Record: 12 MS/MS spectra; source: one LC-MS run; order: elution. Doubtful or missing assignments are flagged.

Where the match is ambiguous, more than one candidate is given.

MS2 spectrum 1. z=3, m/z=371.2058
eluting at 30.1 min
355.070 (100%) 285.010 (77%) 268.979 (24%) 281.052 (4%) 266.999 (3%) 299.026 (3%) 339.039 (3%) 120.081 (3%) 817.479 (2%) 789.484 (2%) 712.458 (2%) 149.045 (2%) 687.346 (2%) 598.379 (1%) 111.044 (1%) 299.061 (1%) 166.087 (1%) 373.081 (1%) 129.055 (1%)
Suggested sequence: RKPGLQHEF
Confidence in the match: 0.45
Annotation:
120.081 imm(F)
817.479 b7
789.484 a7
166.087 y1

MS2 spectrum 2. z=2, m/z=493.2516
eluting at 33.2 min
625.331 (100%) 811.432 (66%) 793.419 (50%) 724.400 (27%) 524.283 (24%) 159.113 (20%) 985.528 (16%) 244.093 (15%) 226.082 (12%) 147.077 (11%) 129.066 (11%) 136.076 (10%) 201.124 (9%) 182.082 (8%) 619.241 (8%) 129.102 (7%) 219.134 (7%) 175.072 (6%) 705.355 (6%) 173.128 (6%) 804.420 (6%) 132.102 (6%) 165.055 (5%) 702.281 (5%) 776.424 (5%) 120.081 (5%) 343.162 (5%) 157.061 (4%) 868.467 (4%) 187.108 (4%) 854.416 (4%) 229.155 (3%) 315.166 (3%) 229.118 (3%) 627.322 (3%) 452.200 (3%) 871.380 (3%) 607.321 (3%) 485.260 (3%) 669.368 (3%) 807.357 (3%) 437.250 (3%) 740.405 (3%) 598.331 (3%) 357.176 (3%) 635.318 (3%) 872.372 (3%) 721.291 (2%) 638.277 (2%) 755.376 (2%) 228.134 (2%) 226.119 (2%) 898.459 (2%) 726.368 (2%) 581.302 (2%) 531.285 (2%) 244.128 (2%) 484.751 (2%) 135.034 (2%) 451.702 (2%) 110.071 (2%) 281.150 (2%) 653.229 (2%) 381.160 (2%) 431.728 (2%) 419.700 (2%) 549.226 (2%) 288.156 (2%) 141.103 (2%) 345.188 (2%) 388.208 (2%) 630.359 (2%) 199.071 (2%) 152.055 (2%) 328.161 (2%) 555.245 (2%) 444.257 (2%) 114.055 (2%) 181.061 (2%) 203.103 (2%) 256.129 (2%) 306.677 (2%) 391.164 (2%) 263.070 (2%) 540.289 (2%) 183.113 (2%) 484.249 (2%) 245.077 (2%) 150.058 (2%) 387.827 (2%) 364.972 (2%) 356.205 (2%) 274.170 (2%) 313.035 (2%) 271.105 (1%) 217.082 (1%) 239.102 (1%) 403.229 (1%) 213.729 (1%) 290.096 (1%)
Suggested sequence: SSSVTSRVY
Confidence in the match: 0.99
Monoisotopic mass: 984.4876 Da
Mass error: +1.0 ppm
Matched intensity: 65%
Species: Homo sapiens
Annotation:
625.331 y5
811.432 y7
793.419 y7-H2O
724.400 y6
524.283 y4
159.113 int(SV-CO)
244.093 b3-H2O
147.077 a2
136.076 imm(Y)
201.124 int(VT)
182.082 y1
175.072 b2
705.355 b7
173.128 int(VT-CO)
804.420 b8
776.424 a8
343.162 b4-H2O
157.061 b2-H2O
187.108 int(SV)
607.321 y5-H2O
437.250 y3
898.459 y8
281.150 y2
288.156 int(SVT)
345.188 int(TSR)
444.257 int(VTSR)
183.113 int(VT-H2O)
484.249 parent-H2O²⁺
Likely co-fragmented peptide: RLAQEAAQV (2+, m/z 493.28): b5 598.331, b6 669.368, b7 740.405, b8 868.467

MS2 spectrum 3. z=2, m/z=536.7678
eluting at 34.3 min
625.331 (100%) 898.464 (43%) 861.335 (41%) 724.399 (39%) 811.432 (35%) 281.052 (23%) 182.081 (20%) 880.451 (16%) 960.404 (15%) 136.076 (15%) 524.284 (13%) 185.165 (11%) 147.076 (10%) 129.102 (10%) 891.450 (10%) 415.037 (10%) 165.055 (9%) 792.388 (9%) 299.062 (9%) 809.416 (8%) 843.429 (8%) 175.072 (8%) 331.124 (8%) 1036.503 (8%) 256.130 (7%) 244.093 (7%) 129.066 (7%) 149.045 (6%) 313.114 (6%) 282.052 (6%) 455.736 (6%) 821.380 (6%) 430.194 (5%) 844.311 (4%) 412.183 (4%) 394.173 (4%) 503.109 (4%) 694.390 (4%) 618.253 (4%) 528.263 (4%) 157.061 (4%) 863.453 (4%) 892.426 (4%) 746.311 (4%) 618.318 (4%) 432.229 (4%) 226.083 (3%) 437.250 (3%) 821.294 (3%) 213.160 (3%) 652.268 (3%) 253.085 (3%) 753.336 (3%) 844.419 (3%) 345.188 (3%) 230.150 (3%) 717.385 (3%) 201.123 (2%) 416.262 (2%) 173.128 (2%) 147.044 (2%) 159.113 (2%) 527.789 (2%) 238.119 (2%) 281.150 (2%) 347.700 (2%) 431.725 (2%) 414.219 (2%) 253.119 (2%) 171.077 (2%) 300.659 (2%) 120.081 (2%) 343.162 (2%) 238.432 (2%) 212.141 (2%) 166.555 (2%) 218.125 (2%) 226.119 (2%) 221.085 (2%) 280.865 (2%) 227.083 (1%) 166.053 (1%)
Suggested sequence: SSSSVTSRVY
Confidence in the match: 0.99
Monoisotopic mass: 1071.5197 Da
Mass error: +1.3 ppm
Matched intensity: 54%
Species: Homo sapiens
Annotation:
625.331 y5
898.464 y8
724.399 y6
811.432 y7
182.081 y1
880.451 y8-H2O
136.076 imm(Y)
524.284 y4
147.076 a2
891.450 b9
792.388 b8
175.072 b2
331.124 b4-H2O
244.093 b3-H2O
430.194 b5-H2O
157.061 b2-H2O
863.453 a9
437.250 y3
345.188 int(TSR)
201.123 int(VT)
173.128 int(VT-CO)
281.150 y2

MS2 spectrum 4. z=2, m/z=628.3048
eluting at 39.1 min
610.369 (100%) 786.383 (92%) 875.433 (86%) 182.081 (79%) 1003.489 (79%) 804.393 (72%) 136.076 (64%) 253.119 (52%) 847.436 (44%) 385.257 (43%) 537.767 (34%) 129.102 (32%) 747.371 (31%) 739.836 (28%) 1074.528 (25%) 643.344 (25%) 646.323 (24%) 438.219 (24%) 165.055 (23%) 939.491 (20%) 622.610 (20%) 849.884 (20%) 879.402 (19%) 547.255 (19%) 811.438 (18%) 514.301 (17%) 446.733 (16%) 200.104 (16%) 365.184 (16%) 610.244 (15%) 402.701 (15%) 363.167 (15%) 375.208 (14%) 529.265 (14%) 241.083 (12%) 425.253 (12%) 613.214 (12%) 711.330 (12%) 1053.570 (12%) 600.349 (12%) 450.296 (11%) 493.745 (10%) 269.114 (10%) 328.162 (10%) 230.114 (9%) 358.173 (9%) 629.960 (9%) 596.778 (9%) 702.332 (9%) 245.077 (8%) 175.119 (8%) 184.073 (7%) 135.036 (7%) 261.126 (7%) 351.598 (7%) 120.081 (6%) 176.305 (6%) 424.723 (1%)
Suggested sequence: KM[+15.9949]VGDVTGAQAY
Confidence in the match: 0.99
Monoisotopic mass: 1254.5914 Da
Mass error: +2.9 ppm
Matched intensity: 60%
Annotation:
786.383 b8-H2O
875.433 b9
182.081 y1
1003.489 b10
804.393 b8
136.076 imm(Y)
253.119 y2
847.436 a9
537.767 b11²⁺
747.371 b7
1074.528 b11
646.323 b6
438.219 b9²⁺
939.491 b10-CH4SO
547.255 b5
200.104 int(AQ)
365.184 b7-H2O²⁺
402.701 b8²⁺
363.167 y3-H2O
375.208 b3
328.162 int(GAQA)
230.114 int(TGA)
358.173 int(TGAQ)

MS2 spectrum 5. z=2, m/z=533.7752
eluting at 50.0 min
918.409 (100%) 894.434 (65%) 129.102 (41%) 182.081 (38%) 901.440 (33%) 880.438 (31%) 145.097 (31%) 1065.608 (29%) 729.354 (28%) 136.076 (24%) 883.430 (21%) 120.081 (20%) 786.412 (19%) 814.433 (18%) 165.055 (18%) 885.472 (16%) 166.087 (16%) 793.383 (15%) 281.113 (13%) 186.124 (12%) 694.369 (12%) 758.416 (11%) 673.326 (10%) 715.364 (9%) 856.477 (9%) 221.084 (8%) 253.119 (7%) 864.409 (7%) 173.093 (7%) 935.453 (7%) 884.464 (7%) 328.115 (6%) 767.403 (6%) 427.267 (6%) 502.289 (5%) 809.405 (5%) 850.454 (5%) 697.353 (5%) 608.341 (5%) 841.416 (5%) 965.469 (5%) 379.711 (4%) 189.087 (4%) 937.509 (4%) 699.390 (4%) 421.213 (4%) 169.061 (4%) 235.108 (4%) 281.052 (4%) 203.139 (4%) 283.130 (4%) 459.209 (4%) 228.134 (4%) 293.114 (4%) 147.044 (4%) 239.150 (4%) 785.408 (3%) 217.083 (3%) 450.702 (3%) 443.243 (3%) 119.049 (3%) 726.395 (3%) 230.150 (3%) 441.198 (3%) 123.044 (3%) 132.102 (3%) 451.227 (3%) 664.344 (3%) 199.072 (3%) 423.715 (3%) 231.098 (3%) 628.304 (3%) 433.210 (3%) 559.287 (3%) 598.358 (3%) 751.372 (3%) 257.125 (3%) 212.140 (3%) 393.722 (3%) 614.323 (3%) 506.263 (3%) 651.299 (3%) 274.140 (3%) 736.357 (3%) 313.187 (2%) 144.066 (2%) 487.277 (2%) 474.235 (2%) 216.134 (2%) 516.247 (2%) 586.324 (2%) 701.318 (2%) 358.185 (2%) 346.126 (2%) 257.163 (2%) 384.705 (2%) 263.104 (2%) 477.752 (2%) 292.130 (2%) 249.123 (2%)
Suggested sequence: DTELKQVAY
Confidence in the match: 0.99
Monoisotopic mass: 1065.5342 Da
Mass error: +1.5 ppm
Matched intensity: 17%
Species: Homo sapiens
Annotation:
182.081 y1
136.076 imm(Y)
814.433 b7
885.472 b8
715.364 b6
253.119 y2
328.115 b3-H2O
697.353 b6-H2O
608.341 y5
189.087 a2
235.108 y2-H2O
459.209 b4
217.083 b2
443.243 b8²⁺
441.198 b4-H2O
199.072 b2-H2O
358.185 b6²⁺
346.126 b3
Likely co-fragmented peptide: TATERNIDF (2+, m/z 533.76): y1 166.087, b2 173.093, b3 274.140, y2 281.113, b5 559.287, y5 664.344, b6 673.326, b7 786.412, y6 793.383, y7 894.434, b8 901.440, y8 965.469

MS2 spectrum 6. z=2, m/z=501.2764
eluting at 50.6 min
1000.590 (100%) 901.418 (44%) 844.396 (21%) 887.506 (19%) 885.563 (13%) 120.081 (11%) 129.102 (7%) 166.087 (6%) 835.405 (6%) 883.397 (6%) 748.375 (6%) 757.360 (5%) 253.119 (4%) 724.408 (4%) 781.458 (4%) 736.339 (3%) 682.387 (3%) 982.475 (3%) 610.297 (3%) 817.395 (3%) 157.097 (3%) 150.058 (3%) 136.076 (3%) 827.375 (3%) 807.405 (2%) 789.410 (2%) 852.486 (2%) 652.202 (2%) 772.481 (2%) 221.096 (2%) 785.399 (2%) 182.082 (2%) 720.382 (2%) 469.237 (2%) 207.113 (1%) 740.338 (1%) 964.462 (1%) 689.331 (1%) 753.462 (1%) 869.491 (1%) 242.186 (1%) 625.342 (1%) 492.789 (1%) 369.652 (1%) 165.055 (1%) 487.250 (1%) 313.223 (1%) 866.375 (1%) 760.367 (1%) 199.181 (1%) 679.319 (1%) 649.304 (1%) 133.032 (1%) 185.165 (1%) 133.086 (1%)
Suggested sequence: LKAPGTNVAM
Confidence in the match: 0.85
Monoisotopic mass: 1000.5376 Da
Mass error: +0.7 ppm
Matched intensity: 5%
Species: Homo sapiens
Annotation:
781.458 b8
682.387 b7
150.058 y1
221.096 y2
689.331 y7
753.462 a8
242.186 b2
313.223 b3
760.367 y8
Likely co-fragmented peptide: VGSFRSNSF (2+, m/z 500.75): b2 157.097, y1 166.087, y2 253.119, y5 610.297, b7 748.375, y6 757.360, b8 835.405, y7 844.396, y8 901.418

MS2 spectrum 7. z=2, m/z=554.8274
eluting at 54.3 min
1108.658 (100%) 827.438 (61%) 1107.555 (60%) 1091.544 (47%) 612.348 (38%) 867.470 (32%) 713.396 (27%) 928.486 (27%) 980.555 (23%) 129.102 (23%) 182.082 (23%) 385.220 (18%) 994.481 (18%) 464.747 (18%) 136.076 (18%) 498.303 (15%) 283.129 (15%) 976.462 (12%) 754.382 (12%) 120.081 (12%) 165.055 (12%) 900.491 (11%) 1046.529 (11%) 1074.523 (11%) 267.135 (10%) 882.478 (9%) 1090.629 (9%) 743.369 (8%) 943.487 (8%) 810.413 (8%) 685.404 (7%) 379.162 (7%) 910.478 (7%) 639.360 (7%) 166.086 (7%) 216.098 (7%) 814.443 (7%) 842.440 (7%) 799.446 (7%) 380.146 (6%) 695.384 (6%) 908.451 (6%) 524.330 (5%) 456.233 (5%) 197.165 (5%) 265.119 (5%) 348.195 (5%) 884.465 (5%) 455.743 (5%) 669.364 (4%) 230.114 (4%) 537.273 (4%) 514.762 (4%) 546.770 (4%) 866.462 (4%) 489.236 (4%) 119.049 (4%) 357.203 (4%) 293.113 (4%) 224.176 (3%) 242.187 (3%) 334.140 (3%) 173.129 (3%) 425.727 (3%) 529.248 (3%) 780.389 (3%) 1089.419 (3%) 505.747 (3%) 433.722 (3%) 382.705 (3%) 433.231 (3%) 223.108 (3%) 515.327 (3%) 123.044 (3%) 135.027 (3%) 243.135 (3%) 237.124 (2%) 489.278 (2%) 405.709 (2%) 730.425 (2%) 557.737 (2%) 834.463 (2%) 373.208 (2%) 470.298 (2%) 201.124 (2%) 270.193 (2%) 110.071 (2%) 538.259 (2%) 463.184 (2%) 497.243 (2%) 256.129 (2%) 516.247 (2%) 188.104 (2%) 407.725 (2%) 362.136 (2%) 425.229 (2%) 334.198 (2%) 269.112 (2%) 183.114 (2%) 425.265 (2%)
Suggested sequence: KLIDDVHRL
Confidence in the match: 0.90
Monoisotopic mass: 1107.6400 Da
Mass error: +0.2 ppm
Matched intensity: 10%
Species: Homo sapiens
Annotation:
867.470 y7
980.555 y8
754.382 y6
639.360 y5
524.330 y4
224.176 b2-H2O
242.187 b2
425.727 y7-NH3²⁺
489.278 b8²⁺
470.298 b4
110.071 imm(H)
425.229 y7-H2O²⁺
425.265 y3
Likely co-fragmented peptide: RLDINTNTY (2+, m/z 555.28): y1 182.082, b2 270.193, y2 283.129, b3 385.220, b4 498.303, b5 612.348, b6 713.396, b7 827.438, b8 928.486

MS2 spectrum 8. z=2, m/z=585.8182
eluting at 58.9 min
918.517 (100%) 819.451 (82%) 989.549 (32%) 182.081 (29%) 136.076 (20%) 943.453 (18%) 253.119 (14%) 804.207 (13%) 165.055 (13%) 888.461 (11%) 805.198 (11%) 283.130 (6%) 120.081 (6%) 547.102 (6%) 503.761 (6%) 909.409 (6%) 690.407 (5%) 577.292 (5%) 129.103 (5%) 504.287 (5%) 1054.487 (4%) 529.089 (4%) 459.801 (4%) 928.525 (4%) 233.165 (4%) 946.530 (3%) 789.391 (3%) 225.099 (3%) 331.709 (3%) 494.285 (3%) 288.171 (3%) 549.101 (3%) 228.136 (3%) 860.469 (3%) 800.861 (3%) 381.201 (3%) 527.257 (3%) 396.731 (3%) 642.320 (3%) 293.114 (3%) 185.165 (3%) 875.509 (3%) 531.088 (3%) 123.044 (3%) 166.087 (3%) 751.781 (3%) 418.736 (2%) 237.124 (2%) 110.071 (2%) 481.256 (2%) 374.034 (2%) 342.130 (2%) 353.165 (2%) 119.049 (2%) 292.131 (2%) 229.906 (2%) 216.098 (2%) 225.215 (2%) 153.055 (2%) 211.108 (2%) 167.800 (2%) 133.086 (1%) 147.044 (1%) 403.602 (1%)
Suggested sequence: SHRLPVEVAY
Confidence in the match: 0.95
Monoisotopic mass: 1169.6193 Da
Mass error: +2.2 ppm
Matched intensity: 59%
Species: Homo sapiens
Annotation:
918.517 b8
819.451 b7
989.549 b9
182.081 y1
136.076 imm(Y)
253.119 y2
690.407 b6
928.525 y8-H2O
946.530 y8
225.099 b2
494.285 b4
381.201 b3
110.071 imm(H)

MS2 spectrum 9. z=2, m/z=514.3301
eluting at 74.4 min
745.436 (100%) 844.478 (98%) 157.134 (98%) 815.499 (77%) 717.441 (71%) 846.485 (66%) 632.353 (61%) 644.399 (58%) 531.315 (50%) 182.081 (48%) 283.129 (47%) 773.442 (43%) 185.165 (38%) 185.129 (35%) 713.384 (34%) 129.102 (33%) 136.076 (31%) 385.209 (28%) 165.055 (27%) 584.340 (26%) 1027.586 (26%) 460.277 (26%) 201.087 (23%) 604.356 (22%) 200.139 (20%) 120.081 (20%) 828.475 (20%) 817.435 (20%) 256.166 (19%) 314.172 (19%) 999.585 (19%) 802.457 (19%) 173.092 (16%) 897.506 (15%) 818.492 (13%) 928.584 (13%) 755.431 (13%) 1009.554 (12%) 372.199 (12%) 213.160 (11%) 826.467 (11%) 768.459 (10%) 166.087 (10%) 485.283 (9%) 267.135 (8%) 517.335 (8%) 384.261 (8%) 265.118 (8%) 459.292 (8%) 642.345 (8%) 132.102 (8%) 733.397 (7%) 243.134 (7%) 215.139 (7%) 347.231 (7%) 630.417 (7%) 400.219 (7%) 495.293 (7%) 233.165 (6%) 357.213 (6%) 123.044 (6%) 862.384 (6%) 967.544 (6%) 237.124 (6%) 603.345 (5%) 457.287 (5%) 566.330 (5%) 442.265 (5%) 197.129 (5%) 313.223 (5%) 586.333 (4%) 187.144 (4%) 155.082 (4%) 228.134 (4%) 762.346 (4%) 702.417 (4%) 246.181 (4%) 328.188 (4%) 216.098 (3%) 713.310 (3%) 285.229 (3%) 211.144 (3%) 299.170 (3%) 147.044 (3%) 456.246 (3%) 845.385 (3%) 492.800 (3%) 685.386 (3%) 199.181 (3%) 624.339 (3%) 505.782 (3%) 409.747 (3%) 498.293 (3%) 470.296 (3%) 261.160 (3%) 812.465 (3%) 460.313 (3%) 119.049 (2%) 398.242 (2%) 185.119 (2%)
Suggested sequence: VLGQLGITKV
Confidence in the match: 0.90
Monoisotopic mass: 1026.6437 Da
Mass error: +1.9 ppm
Matched intensity: 10%
Species: Homo sapiens
Annotation:
815.499 y8
185.165 a2
928.584 y9
213.160 b2
517.335 y5
347.231 y3
630.417 y6
246.181 y2
460.313 y4
398.242 b4
Likely co-fragmented peptide: ALAEIAKAEL (2+, m/z 514.80): y1 132.102, b2 185.129, b3 256.166, b4 385.209, y4 460.277, b5 498.293, y5 531.315, y6 644.399, b8 768.459, y7 773.442, y8 844.478, b9 897.506

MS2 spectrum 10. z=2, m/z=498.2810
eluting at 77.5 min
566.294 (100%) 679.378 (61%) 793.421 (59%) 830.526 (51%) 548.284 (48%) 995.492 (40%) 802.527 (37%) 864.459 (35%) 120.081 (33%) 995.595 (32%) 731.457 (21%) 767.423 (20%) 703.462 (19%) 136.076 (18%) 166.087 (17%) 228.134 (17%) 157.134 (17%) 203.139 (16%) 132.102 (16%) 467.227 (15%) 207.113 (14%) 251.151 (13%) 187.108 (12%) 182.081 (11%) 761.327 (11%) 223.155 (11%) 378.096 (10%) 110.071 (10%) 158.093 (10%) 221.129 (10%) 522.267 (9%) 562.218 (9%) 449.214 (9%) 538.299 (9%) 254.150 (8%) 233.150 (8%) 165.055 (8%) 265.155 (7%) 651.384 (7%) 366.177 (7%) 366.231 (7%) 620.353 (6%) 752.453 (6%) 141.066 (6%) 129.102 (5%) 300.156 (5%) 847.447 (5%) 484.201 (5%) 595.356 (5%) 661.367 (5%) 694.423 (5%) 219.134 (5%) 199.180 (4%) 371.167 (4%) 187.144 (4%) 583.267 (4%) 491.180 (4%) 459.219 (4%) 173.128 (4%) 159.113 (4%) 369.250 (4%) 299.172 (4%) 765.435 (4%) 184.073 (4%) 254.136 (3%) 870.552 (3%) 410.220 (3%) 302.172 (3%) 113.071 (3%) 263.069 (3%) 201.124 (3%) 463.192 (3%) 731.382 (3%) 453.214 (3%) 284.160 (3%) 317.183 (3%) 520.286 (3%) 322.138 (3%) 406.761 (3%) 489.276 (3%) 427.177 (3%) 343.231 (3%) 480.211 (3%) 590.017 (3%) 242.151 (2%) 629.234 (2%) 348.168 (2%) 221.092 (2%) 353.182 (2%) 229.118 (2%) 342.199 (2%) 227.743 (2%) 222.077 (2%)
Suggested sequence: HIDTVINAL
Confidence in the match: 0.98
Monoisotopic mass: 994.5447 Da
Mass error: +2.7 ppm
Matched intensity: 41%
Species: Homo sapiens
Annotation:
566.294 b5
679.378 b6
793.421 b7
548.284 b5-H2O
864.459 b8
203.139 y2
132.102 y1
467.227 b4
251.151 b2
223.155 a2
110.071 imm(H)
449.214 b4-H2O
538.299 a5
651.384 a6
366.177 b3
300.156 y3-NH3
661.367 b6-H2O
299.172 y3-H2O
317.183 y3
489.276 parent-H2O²⁺
348.168 b3-H2O

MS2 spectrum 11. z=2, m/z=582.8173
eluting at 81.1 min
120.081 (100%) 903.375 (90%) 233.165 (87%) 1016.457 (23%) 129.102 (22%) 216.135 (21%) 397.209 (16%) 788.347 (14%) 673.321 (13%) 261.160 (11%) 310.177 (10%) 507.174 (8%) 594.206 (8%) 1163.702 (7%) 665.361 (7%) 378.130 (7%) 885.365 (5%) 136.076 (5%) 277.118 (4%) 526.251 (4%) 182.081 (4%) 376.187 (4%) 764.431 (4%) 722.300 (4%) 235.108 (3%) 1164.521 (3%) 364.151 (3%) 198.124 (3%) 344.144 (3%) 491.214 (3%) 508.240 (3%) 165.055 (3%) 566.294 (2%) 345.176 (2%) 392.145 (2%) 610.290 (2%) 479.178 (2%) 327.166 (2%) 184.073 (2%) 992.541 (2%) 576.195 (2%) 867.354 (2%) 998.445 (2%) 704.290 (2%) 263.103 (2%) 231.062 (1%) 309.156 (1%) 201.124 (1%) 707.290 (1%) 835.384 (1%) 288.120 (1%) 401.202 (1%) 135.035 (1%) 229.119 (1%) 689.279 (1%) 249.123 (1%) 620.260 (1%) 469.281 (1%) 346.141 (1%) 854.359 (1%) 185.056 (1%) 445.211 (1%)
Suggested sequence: ATDLVVLDRY
Confidence in the match: 0.90
Monoisotopic mass: 1163.6186 Da
Mass error: +1.2 ppm
Matched intensity: 5%
Species: Homo sapiens
Annotation:
665.361 y5
136.076 imm(Y)
182.081 y1
764.431 y6
566.294 y4
992.541 y8
288.120 b3
401.202 b4
Likely co-fragmented peptide: FLDDFESKY (2+, m/z 582.27): b2 261.160, y2 310.177, b3 376.187, y3 397.209, b4 491.214, y4 526.251, y5 673.321, y6 788.347, b7 854.359, y7 903.375, y8 1016.457

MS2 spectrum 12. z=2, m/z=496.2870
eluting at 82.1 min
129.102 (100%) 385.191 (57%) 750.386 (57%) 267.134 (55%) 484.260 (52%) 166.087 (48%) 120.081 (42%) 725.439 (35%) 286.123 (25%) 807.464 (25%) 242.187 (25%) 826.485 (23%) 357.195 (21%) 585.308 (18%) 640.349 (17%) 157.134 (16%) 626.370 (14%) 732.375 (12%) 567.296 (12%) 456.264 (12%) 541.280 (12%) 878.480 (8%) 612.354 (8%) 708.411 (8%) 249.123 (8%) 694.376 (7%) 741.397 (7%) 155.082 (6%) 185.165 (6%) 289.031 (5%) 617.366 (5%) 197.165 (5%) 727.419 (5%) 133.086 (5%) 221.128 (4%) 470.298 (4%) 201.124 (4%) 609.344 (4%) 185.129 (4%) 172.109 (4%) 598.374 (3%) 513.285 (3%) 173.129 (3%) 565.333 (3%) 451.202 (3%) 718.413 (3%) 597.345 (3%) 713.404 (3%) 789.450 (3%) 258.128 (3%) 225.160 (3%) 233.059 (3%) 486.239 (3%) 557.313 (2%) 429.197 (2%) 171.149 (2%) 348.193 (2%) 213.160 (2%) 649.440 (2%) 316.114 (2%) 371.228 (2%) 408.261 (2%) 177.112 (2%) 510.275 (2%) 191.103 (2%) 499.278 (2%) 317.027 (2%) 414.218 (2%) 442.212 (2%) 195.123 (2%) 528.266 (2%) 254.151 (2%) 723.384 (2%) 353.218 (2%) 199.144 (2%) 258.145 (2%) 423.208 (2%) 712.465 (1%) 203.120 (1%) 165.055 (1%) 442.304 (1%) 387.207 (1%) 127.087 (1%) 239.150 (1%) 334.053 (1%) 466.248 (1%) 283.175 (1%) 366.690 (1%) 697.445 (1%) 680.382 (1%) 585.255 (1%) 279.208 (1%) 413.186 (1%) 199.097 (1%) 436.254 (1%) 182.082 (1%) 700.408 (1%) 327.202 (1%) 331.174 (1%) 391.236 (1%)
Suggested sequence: LKPGMVVTF
Confidence in the match: 0.99
Monoisotopic mass: 990.5572 Da
Mass error: +2.2 ppm
Matched intensity: 56%
Annotation:
385.191 int(PGMV)
750.386 y7
267.134 y2
484.260 int(PGMVV)
166.087 y1
120.081 imm(F)
725.439 b7
286.123 int(PGM)
242.187 b2
826.485 b8
585.308 int(PGMVVT)
626.370 b6
732.375 y7-H2O
878.480 y8
708.411 b7-NH3
249.123 y2-H2O
609.344 b6-NH3
598.374 a6
225.160 b2-NH3
348.193 y3-H2O
510.275 b5-NH3
414.218 int(KPGM)
387.207 int(GMVV)
283.175 int(KPG)
697.445 a7

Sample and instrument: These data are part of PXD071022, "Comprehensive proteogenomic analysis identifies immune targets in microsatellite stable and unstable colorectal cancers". Sample organism: Homo sapiens. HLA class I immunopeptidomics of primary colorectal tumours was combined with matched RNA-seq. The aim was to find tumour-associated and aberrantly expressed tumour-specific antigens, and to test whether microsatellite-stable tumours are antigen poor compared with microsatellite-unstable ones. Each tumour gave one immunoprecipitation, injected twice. Digestion protocol: none (no protease). Instrument | Orbitrap Ascend.